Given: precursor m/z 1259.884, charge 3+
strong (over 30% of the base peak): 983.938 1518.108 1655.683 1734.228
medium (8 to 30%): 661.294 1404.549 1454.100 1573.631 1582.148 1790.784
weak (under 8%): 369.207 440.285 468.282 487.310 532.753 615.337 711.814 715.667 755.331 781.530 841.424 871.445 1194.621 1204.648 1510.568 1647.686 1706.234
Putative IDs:
  TPLGVFQQVMTC[Carbamidomethyl]SSC[Carbamidomethyl]N[Deamidated]GTGEISTPC[Carbamidomethyl]GTC[Carbamidomethyl]SGDGRVR, strong
Modifications: carbamidomethylation on C12, carbamidomethylation on C15, deamidation on N16, carbamidomethylation on C25 and carbamidomethylation on C28; Calculated mass: 3776.6321 Da; Bond coverage: 12 of 34; Observed mass: 3776.630 Da
Interpreted peaks: b4 (369.207), a5 (440.285), b5 (468.282), y4 (487.310), y10^2+ (532.753), y12^2+ (661.294), y13^2+ (711.814), y14^2+ (755.331), y19^2+ (983.938), y26^2+ (1404.549), y27^2+ (1454.100), y28^2+ (1518.108), y29-17^2+ (1573.631), y29^2+ (1582.148), y30^2+ (1655.683), y17-18 (1790.784)

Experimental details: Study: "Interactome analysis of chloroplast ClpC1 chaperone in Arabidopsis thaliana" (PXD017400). Source organism: Arabidopsis thaliana. Sample conditions: material: rosette leaf, StrepTactin affinity eluate. Protein cleavage by trypsin. Spectra were acquired on Q Exactive.